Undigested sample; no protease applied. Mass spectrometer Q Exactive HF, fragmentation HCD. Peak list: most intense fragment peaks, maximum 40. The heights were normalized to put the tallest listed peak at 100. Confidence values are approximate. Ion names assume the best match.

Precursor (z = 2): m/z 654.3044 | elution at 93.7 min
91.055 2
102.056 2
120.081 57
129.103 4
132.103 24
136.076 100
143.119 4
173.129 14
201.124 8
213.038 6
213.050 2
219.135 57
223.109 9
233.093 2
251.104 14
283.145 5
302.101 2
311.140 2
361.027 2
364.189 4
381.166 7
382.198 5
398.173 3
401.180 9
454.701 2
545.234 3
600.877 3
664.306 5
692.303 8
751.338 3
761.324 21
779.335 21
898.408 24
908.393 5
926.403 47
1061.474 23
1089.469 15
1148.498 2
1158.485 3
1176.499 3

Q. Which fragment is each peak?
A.
ion	m/z
Imm-E	102.056
Imm-F	120.081
y1	132.103
Imm-Y	136.076
y2-18	201.124
y2	219.135
YS-28 internal	223.109
YS-18 internal	233.093
YS internal	251.104
FY-28 internal	283.145
EDG internal	302.101
FY internal	311.140
y3-18	364.189
b7-18^2+	381.166
y3	382.198
SFY internal	398.173
b3	401.180
b8-18^2+	454.701
b5	545.234
a6	664.306
b6	692.303
a7	751.338
b7-18	761.324
b7	779.335
a8	898.408
b8-18	908.393
b8	926.403
a9	1061.474
b9	1089.469
a10	1148.498
b10-18	1158.485
b10	1176.499

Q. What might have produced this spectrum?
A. REDGSFSFYSL, probability 99%

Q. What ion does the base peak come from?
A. The signal at m/z 136.076 is annotated Imm-Y: the immonium ion of tyrosine.

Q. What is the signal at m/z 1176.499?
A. mz=1176.499; ion=b10; description=the first 10 residues (REDGSFSFYS), charge 1+

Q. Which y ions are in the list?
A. y1, y2 and y3.